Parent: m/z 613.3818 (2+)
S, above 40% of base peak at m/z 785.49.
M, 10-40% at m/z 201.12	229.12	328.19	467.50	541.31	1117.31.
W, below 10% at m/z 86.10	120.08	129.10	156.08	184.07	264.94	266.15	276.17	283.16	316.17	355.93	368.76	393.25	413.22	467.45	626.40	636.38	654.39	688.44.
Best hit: DLVIPPAFKLL [likely]
Observed mass: 1224.749 Da
What each peak is: 688.44 is y6 | 785.49 is y7 | 393.25 is y7++ | 229.12 is b2 | 328.19 is b3 | 201.12 is a2 | 316.17 is internal-PAF | 413.22 is internal-PPAF | 541.31 is internal-PPAFK | 86.10 is immonium L/I | 120.08 is immonium F

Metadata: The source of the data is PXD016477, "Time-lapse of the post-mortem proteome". Biological source: Mus musculus. The sample was digested using trypsin. Spectrometer: Q Exactive.